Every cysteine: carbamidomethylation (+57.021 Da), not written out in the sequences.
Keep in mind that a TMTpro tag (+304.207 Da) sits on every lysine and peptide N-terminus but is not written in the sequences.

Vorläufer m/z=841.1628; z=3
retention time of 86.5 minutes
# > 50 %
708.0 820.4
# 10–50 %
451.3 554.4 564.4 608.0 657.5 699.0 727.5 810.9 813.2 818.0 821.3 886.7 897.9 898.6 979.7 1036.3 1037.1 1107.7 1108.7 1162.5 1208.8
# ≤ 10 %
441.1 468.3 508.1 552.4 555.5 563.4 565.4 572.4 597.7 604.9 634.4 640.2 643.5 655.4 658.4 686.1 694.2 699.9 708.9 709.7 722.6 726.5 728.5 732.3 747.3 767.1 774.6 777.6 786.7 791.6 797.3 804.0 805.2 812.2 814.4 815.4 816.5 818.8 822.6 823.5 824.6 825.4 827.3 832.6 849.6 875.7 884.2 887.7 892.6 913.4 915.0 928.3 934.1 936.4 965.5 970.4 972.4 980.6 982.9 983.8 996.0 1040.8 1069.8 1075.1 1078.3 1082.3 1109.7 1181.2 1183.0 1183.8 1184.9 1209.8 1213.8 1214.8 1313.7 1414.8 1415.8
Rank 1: CLHVVTEAVTPLGIYLK
Match probability: 99%
Molecular formula: C104[13C]14H195N23[15N]4O30S | Monoisotopic mass: 2520.4635 Da | Error: +1.2 ppm | Protein match: N-terminal kinase-like protein (SCYL1, Q96KG9) | Protein positions: 88-104 | Order taken from the database: C1-V5, T6-A8, P11-L12, G13-I14
Ion assignments: b10(2+) 708.0; b9(2+) 657.5; b8(2+) 608.0; y7 1107.7; b16(2+) 1036.3; b14(2+) 897.9; b10-H2O(2+) 699.0; y3 727.5; b15(2+) 979.7; y1 451.3; y2 564.4; y7 13C 1108.7; b12(2+) 813.2; y7(2+) 554.4; y8 1208.8; y4-NH3 823.5; y3 13C 728.5; y8 13C 1209.8; y8(2+) 604.9; b10 1414.8; b9 1313.7; b10 13C 1415.8; y2 13C 565.4; b5 913.4; b8 1214.8

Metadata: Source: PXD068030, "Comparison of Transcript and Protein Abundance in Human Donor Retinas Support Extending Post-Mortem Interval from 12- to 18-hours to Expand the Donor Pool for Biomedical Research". Sample from Homo sapiens. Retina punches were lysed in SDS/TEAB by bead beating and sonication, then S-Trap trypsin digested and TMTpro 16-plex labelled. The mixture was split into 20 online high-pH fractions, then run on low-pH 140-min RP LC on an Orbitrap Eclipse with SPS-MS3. enzyme=trypsin. MS instrument: Orbitrap Eclipse | fragmentation: CID. MS2 resolution: low (0.5 m/z tolerance).